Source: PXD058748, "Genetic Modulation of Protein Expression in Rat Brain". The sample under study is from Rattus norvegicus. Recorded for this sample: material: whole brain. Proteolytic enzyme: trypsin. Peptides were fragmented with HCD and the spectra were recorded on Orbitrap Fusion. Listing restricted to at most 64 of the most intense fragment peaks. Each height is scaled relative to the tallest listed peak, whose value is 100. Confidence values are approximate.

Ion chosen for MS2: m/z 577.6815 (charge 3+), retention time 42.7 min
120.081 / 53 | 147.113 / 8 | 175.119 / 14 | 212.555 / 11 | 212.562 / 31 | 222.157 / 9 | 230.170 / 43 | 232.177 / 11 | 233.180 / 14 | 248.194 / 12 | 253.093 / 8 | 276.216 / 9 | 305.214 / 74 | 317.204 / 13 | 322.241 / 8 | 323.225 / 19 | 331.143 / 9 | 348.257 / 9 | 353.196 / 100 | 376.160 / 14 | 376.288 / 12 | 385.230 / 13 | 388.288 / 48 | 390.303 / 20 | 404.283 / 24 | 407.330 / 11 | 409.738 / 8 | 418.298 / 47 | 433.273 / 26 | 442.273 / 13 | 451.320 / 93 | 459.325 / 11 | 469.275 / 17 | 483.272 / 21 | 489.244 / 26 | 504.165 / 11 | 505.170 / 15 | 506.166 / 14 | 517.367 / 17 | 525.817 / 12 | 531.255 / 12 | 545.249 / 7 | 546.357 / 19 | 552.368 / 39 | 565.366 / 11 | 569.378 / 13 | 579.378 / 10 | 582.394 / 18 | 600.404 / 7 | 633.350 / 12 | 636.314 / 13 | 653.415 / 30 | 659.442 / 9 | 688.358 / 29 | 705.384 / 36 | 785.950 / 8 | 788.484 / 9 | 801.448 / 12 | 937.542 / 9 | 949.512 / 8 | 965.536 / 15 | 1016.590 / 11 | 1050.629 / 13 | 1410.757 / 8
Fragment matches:
- imm. F, 120.081
- whole tag, 305.214
- b(3)++, 353.196
- b(4)++, 409.738
- y(1), 451.320
- b(5)++, 483.272
- y(2), 552.368
- y(3), 653.415
- b(3)-NH3, 688.358
- b(3), 705.384
- b(4)-NH3, 801.448
- a(5), 937.542
- b(5), 965.536
Assignment: [TMTpro]-REDIFLTTK[TMTpro]
Chance of being right: 0.50
Lower-ranked matches: [TMTpro]-REDIFITTK[TMTpro] (confidence 0.50)